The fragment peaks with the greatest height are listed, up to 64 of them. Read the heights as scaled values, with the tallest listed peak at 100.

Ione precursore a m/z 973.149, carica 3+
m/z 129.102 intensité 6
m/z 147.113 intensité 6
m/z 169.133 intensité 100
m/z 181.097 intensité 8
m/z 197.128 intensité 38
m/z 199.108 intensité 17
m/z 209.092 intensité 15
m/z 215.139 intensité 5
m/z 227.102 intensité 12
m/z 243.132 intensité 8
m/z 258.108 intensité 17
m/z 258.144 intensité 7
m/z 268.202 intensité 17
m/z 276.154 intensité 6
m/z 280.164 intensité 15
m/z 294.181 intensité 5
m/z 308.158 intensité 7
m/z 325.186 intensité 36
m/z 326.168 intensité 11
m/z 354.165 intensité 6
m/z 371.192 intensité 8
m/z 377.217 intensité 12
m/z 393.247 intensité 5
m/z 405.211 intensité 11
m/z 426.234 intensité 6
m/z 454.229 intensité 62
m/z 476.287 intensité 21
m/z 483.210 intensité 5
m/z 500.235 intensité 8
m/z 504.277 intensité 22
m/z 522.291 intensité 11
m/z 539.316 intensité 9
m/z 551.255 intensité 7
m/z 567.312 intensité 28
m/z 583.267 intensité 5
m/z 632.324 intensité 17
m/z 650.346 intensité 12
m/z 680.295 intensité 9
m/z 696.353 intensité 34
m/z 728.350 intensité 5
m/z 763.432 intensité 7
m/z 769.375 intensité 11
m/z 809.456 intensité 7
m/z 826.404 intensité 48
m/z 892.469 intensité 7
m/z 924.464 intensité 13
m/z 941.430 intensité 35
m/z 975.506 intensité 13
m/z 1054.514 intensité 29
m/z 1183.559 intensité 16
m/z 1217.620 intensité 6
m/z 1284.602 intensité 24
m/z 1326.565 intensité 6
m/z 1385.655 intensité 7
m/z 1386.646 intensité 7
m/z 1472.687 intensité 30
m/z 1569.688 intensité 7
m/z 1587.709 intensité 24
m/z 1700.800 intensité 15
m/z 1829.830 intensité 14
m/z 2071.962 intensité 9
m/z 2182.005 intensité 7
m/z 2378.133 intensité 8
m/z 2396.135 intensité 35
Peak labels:
- 147.11: y1
- 276.15: y2
- 632.32: y5
- 769.38: y6
- 826.40: y7
- 941.43: y8
- 1054.51: y9
- 1183.56: y10
- 1284.60: y11
- 1385.66: y12
- 1472.69: y13
- 1587.71: y14
- 1700.80: y15
- 1829.83: y16
- 2071.96: y18
- 2396.14: y21
- 227.10: b2
- 326.17: b3
- 522.29: b5
- 975.51: b9
- 129.10: y1-H2O
- 258.14: y2-H2O
- 583.27: y10-H2O^2
- 1569.69: y14-H2O
- 2182.01: y19-H2O
- 2378.13: y21-H2O
- 209.09: b2-H2O
- 308.16: b3-H2O
- 405.21: b4-H2O
- 504.28: b5-H2O
- 199.11: a2
- 169.13: internal-PV-CO
- 197.13: internal-PV
- 215.14: internal-EI-CO
- 243.13: internal-EI
- 258.11: internal-QE
- 294.18: internal-PVP
- 325.19: internal-PVQ
- 371.19: internal-QEI
- 393.25: internal-PVPV
- 454.23: internal-PVQE
- 500.24: internal-QEIE
- 567.31: internal-PVQEI
- 650.35: internal-PVPVQE
- 696.35: internal-PVQEIE
Plausible peptides:
1) EPVPVPVQEIEIDSTTELDGHQEVEK [99%]
Modified residues: none
Calculated monoisotopic mass: 2916.4240 Da
Cleavages seen: 19 of 25
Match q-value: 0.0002

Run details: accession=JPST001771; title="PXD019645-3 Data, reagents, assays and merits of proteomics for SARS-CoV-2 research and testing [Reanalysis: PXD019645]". The sample: material: cells. The digestion used trypsin. Instrument used: Orbitrap Fusion Lumos.